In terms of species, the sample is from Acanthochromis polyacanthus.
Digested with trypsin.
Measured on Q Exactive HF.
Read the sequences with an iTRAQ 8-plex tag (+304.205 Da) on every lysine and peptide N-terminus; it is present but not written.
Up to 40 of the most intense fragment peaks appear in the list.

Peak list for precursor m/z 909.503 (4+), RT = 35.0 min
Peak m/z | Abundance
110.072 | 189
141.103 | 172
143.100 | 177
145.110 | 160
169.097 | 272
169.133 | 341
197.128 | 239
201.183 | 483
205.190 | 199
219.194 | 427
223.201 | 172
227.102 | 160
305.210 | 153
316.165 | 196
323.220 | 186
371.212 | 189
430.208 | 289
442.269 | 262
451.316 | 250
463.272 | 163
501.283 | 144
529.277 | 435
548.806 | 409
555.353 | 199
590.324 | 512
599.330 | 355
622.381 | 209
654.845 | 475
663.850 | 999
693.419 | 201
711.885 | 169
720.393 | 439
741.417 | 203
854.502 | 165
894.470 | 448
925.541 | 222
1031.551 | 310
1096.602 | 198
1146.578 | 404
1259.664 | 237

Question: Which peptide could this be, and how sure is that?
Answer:
1) HIADLAGNTELVLPVPAFNVIN(deam)GGSHAGNK - 0.98

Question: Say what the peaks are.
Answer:
110.072  imm H
141.103  internal-PA-CO
169.097  internal-PA
169.133  internal-PV-CO
197.128  internal-PV
305.210  tag ion
316.165  internal-PAF
371.212  b4^2+
430.208  internal-PAFN
442.269  b1
451.316  y1
463.272  b6^2+
529.277  internal-PAFNV
548.806  b8^2+
555.353  b2
590.324  b9-H2O^2+
599.330  b9^2+
622.381  y3
654.845  b10-H2O^2+
663.850  b10^2+
693.419  y4
711.885  b11-NH3^2+
720.393  b11^2+
741.417  b4
854.502  b5
894.470  y15^2+
925.541  b6
1031.551  y8
1096.602  b8
1146.578  y9
1259.664  y10

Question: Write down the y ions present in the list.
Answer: y1, y3, y4, y8, y9, y10 and y15.